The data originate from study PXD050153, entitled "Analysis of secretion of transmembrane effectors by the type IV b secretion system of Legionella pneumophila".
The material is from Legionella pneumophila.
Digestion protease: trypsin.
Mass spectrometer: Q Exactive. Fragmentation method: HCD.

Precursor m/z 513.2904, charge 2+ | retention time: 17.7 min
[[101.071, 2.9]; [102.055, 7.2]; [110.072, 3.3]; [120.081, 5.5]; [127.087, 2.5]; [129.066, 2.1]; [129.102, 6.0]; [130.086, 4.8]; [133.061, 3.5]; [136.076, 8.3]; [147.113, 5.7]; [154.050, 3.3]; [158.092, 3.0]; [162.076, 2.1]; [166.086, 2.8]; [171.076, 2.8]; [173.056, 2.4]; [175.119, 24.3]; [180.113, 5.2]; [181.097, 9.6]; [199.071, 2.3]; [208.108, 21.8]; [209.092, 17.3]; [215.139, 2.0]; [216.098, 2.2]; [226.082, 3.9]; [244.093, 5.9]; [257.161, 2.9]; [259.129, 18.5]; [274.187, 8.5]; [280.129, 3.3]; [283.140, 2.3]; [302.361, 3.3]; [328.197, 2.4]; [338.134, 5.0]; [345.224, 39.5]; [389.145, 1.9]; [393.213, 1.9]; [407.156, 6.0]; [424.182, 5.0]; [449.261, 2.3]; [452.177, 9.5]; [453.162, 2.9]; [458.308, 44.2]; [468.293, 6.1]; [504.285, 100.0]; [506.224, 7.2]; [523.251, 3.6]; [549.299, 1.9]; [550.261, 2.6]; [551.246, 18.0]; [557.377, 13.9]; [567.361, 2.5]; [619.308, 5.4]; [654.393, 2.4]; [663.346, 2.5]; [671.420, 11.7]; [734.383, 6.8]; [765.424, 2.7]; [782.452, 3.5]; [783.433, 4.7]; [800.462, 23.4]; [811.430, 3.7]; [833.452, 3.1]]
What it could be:
#1 QPENVIAVR - 99%
Mods: none
Error: -0.3 ppm
Matched intensity: 72%
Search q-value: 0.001
Measured neutral mass: 1024.566 Da
Residues the ladder does not order: none
Fragment ions: a1 (101.071), imm(E) (102.055), y1-NH3 (158.092), y1 (175.119), b2-H2O (208.108), b2-NH3 (209.092), EN-CO internal (216.098), EN-H2O internal (226.082), EN internal (244.093), y2-NH3 (257.161), y2 (274.187), y3-NH3 (328.197), b3-NH3 (338.134), y3 (345.224), y8++ (449.261), b4-NH3 (452.177), y4 (458.308), parent-H2O++ (504.285), b5-H2O (550.261), b5-NH3 (551.246), y5 (557.377), y6-NH3 (654.393), b6-H2O (663.346), y6 (671.420), b7-H2O (734.383), y7-H2O (782.452), y7-NH3 (783.433), y7 (800.462), b8-H2O (833.452)